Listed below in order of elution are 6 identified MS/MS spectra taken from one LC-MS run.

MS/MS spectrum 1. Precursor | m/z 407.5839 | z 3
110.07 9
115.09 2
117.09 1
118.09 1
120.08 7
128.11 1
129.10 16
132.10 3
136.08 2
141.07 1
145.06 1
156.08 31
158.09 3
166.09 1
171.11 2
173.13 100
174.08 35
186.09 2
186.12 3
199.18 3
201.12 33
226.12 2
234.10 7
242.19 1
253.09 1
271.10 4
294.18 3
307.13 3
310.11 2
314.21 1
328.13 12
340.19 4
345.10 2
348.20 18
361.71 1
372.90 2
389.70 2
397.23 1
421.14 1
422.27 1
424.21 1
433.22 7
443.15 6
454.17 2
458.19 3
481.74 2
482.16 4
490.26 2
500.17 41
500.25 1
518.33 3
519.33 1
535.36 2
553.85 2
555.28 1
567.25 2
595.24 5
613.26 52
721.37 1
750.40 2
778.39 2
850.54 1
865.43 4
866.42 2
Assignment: NAGKTTILKKF, very likely, 90%
Elemental formula: C56H97N15O15 | Bond coverage: 7 of 10 | Source protein: ADP-ribosylation factor-like protein 2 (ARL2, P36404)
Marked peaks: {"immonium F": 120.08, "a2": 158.09, "y1": 166.09, "b2": 186.09, "y2": 294.18, "y3": 422.27, "y9^2": 518.33, "b10-H2O^2": 519.33, "y4": 535.36, "y10^2": 553.85, "y7": 850.54}

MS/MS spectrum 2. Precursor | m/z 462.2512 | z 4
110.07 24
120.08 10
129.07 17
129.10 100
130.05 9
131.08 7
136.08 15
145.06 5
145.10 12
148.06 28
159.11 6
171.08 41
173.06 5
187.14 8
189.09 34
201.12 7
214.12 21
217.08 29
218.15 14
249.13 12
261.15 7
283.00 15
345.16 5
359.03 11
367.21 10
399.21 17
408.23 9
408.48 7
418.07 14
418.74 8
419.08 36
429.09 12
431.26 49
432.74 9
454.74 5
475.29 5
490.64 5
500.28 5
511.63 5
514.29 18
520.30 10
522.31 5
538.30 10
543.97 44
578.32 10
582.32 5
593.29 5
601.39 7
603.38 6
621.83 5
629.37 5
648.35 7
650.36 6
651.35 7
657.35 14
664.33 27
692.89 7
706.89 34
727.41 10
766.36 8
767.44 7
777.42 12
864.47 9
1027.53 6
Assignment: TDPSARTLTHYKSAVKA, very likely, 90%
Elemental formula: C80H132N24O26 | Bond coverage: 7 of 16 | Source protein: Asparagine synthetase [glutamine-hydrolyzing] (ASNS, P08243)
Marked peaks: {"immonium H": 110.07, "immonium Y": 136.08, "y3^2": 159.11, "a2": 189.09, "y2-NH3": 201.12, "b2": 217.08, "y2": 218.15, "y15^4": 408.23, "y15^4 13C": 408.48, "y5": 475.29, "y14^3": 511.63, "y15^3": 543.97, "y16^3": 582.32, "y6": 603.38}

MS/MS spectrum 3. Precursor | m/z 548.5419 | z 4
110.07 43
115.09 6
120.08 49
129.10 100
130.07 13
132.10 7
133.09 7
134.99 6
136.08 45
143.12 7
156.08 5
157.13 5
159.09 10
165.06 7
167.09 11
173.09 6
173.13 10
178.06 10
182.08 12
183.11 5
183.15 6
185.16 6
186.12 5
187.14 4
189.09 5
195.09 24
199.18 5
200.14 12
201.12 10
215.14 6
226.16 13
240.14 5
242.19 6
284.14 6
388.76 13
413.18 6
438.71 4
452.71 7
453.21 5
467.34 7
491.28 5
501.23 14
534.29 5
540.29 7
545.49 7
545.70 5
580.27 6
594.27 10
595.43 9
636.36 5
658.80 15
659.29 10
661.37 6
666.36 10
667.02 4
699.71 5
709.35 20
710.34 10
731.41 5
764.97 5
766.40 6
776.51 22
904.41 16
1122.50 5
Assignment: GHFGRDSFPWEVPKKLKY, very likely, 90%
Elemental formula: C105H151N27O25 | Bond coverage: 8 of 17 | Source protein: S-adenosylmethionine synthase isoform type-2 (MAT2A, P31153)
Marked peaks: {"immonium H": 110.07, "immonium F": 120.08, "immonium Y": 136.08, "immonium W": 159.09, "a2": 167.09, "y1": 182.08, "b2": 195.09, "internal PK": 226.16, "internal KL": 242.19, "internal PW": 284.14, "y6^2": 388.76, "internal PWE": 413.18, "b8^2": 452.71, "b9^2": 501.23, "y17^4": 534.29, "b10^2": 594.27, "internal PKKLK": 595.43, "b11^2": 658.80, "y16^3": 666.36, "y6": 776.51, "b8": 904.41}

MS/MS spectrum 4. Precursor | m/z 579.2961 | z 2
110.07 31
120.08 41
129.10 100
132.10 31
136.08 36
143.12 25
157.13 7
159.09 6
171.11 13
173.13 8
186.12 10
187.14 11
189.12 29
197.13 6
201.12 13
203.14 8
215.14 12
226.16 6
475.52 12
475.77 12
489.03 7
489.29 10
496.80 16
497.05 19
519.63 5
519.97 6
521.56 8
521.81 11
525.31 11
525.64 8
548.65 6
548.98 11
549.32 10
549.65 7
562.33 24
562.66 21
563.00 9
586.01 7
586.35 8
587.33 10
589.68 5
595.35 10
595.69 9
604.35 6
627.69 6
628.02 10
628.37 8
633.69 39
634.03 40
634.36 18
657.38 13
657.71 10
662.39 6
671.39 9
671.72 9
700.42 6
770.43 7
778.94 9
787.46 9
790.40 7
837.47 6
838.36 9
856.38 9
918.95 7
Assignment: GKDYYQTLGL, very likely, 90%
Elemental formula: C53H80N12O17 | Bond coverage: 4 of 9 | Source protein: DnaJ homolog subfamily B member 1 (DNAJB1, P25685)
Marked peaks: {"y1": 132.10, "immonium Y": 136.08, "y2-H2O": 171.11, "b2": 186.12, "y2": 189.12, "b7-H2O": 838.36, "b7": 856.38}

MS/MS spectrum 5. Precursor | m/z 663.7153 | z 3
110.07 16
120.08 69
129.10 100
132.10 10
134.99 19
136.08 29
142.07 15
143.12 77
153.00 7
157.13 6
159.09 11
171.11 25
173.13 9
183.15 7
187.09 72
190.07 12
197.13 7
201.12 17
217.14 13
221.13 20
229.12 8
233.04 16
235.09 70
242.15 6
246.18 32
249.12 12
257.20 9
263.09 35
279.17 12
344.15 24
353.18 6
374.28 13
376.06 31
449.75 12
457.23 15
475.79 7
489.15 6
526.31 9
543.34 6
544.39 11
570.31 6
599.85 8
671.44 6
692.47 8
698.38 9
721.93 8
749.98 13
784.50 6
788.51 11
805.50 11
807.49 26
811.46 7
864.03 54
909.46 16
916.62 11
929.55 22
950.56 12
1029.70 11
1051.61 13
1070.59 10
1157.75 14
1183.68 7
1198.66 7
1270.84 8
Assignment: MMLDDLLQLKMIGIKKV, near certain, 99%
Elemental formula: C89H161N21O23S3 | Bond coverage: 12 of 16 | Source protein: T-complex protein 1 subunit eta (CCT7, Q99832)
Marked peaks: {"a2": 235.09, "y2": 246.18, "b2": 263.09, "internal LDD": 344.15, "y3": 374.28, "internal LDDL": 457.23, "y5": 544.39, "y12^2": 692.47, "y13^2": 749.98, "y7": 788.51, "y14^2": 807.49, "y15^2": 864.03, "y16^2": 929.55, "y9": 1029.70, "y10": 1157.75, "y11": 1270.84}

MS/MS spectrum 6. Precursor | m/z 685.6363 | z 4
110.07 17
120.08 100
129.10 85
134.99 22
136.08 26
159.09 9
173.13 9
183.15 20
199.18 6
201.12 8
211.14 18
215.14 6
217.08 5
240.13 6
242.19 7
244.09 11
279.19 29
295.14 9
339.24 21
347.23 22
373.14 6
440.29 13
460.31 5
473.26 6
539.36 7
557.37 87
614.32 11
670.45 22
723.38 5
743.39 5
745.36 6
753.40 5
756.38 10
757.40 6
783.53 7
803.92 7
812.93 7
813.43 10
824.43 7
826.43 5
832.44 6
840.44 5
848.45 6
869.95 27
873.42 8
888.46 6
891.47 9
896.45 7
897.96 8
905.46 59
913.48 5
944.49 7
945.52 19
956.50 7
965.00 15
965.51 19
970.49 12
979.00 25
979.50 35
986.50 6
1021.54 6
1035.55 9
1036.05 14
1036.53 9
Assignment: DQEKLMQITSLHSLNAFLLPIKTV, near certain, 99%
Elemental formula: C124H207N31O36S | Bond coverage: 15 of 23 | Source protein: GMP synthase [glutamine-hydrolyzing] (GMPS, P49915)
Marked peaks: {"immonium H": 110.07, "immonium F": 120.08, "internal LP-CO": 183.15, "y2-H2O": 201.12, "internal LP": 211.14, "internal IT": 215.14, "internal KL": 242.19, "b2": 244.09, "y5^2": 279.19, "internal PIK": 339.24, "y3": 347.23, "b3": 373.14, "internal PIKT": 440.29, "y4": 460.31, "y5-H2O": 539.36, "y5": 557.37, "b5": 614.32, "y6": 670.45, "b6": 745.36, "b13^2": 756.38, "y7": 783.53, "b14-H2O^2": 803.92, "b14^2": 812.93, "b14^2 13C": 813.43, "b15^2": 869.95, "b7": 873.42, "b16-H2O^2": 896.45, "b16^2": 905.46, "b17-NH3^2": 970.49, "b17^2": 979.00, "b17^2 13C": 979.50, "b8": 986.50, "b18^2": 1035.55, "b18^2 13C": 1036.05}

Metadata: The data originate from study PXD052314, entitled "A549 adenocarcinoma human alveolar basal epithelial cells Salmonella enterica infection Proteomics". Species in the dataset: Escherichia coli and Homo sapiens. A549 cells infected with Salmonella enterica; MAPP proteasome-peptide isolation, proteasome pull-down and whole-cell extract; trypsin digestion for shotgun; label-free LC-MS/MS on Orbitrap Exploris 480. Sample conditions: strain: A549; material: cells. The peptides went into the measurement without being digested by a protease. Spectra were recorded on Orbitrap Exploris 480 using HCD fragmentation.